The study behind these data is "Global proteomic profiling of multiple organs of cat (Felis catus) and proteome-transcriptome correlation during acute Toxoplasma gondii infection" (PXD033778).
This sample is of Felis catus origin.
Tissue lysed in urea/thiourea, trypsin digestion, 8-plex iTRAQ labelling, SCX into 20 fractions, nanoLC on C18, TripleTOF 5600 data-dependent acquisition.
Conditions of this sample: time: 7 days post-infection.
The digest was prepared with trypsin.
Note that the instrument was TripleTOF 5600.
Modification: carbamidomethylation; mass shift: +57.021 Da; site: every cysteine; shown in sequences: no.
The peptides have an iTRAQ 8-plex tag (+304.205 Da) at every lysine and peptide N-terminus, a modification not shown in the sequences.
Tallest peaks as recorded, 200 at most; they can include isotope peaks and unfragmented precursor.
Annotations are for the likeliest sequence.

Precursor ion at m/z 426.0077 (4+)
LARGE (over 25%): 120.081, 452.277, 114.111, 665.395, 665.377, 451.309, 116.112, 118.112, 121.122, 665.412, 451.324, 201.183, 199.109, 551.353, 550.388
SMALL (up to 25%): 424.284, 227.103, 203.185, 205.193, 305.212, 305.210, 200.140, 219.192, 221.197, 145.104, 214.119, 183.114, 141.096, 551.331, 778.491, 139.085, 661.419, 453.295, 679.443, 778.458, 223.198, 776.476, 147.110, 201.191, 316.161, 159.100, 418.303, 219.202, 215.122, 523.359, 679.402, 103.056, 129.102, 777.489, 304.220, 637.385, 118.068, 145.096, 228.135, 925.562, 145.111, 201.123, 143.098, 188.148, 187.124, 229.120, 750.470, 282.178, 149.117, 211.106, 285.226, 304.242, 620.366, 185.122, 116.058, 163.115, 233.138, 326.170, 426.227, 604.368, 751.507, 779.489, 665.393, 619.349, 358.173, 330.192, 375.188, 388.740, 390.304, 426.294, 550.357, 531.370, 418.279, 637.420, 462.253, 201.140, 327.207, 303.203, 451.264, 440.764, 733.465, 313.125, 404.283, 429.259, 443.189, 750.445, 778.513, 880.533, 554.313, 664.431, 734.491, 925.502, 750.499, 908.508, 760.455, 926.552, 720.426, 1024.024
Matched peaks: [(451.324, "y1 +K"), (550.388, "y2 +V"), (679.443, "y3 +E"), (776.476, "y4 +P"), (388.740, "y4++"), (452.277, "b1 +F"), (551.353, "b2 +V"), (665.393, "b3 +N"), (778.491, "b4 +L"), (925.562, "b5 +F"), (661.419, "y3-H2O"), (760.455, "b4-H2O"), (908.508, "b5-NH3"), (424.284, "a1"), (523.359, "a2"), (637.385, "a3"), (326.170, "int. PEV"), (305.212, "tag ion"), (114.111, "reporter"), (116.112, "reporter"), (118.112, "reporter"), (121.122, "reporter"), (779.489, "b4 isotope")]
Leading candidate: FVNLFPEVK (confidence 99%)
Modified residues: only the fixed ones | Chemical formula: C68[13C]14H129N17[15N]2O19 | Calculated monoisotopic mass: 1700.0123 Da | Precursor error: -6.2 ppm | Intensity explained: 37% | Cleavages seen: 8 of 8 | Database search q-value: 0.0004 | Measured neutral mass: 1700.002 Da | Residues whose order the peaks leave open: none